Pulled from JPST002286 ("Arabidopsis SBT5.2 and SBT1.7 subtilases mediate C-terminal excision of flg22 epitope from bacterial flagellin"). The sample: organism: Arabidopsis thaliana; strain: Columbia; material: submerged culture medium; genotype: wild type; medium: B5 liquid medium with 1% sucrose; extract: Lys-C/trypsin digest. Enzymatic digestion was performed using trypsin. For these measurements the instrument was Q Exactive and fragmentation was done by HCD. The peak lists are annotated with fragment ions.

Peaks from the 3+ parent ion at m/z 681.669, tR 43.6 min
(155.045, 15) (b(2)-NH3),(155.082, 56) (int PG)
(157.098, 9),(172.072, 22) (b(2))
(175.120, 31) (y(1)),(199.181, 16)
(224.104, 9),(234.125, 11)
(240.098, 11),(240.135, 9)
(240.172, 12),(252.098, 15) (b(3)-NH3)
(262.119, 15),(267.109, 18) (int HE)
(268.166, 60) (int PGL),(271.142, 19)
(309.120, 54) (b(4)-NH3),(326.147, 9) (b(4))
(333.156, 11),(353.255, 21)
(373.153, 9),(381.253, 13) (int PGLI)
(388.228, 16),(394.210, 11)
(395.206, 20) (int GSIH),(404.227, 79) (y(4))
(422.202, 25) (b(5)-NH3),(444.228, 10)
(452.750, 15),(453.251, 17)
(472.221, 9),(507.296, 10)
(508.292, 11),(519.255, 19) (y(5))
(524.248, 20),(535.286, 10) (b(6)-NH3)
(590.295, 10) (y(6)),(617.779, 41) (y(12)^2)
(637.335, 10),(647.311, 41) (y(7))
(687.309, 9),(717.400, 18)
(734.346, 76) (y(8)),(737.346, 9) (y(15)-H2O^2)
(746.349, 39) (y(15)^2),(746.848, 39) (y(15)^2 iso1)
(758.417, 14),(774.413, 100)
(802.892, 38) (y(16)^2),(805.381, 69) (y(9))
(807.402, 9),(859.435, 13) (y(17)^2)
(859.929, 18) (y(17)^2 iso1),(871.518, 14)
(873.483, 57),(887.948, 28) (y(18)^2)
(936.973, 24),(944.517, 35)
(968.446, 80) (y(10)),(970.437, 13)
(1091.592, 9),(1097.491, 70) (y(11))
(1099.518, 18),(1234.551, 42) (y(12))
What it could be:
* GNPGLIGSIHEYASGADASAR (high, 99%)
Theoretical neutral mass: 2041.9817 Da; Matched intensity: 64%; From protein: Type III effector HopAH2-1 (hopAH2-1, Q87ZY0); Position in protein: 305-325; Observed mass: 2041.985 Da